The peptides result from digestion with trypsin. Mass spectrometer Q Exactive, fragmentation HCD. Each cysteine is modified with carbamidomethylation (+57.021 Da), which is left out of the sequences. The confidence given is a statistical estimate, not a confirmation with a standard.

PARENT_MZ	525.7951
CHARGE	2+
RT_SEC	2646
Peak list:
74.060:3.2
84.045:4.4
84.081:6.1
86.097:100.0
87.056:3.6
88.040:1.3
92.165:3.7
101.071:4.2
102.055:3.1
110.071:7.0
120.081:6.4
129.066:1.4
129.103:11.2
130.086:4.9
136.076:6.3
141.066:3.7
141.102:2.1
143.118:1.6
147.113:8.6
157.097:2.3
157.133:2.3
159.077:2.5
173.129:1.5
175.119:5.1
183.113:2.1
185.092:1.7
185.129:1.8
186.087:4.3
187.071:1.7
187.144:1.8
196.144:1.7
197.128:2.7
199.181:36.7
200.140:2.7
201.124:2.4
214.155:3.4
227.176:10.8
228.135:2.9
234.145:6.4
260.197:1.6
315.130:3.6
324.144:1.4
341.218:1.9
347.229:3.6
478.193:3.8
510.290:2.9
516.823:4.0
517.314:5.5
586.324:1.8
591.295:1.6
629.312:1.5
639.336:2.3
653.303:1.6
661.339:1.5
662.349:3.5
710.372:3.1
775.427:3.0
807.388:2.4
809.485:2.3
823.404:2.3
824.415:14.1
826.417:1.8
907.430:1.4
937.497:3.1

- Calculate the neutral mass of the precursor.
  It comes to 1049.576 Da, via (m/z − 1.00728) × 2.

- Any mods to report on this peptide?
  None to report.

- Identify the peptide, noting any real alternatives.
  LLNAEYISK (99%)

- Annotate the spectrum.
  * 84.045 = imm. E-H2O
* 84.081 = imm. K-NH3
* 86.097 = imm. L/I
* 87.056 = imm. N
* 102.055 = imm. E
* 129.103 = y(1)-H2O
* 130.086 = y(1)-NH3
* 136.076 = imm. Y
* 147.113 = y(1)
* 173.129 = internal IS-CO
* 183.113 = internal IS-H2O
* 186.087 = internal NA
* 199.181 = a(2)
* 200.140 = internal LN-CO
* 201.124 = internal IS
* 227.176 = b(2)
* 228.135 = internal LN
* 234.145 = y(2)
* 315.130 = internal NAE
* 341.218 = b(3)
* 347.229 = y(3)
* 478.193 = internal NAEY
* 510.290 = y(4)
* 639.336 = y(5)
* 710.372 = y(6)
* 807.388 = y(7)-NH3
* 824.415 = y(7)
* 937.497 = y(8)

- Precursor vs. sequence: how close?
  Since the calculated m/z is 525.7951, the error works out to -0.1 ppm.

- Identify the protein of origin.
  Actin-binding LIM protein 2 (Ablim2, Q8BL65), residues 186 to 194.

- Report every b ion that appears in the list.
  b2 and b3.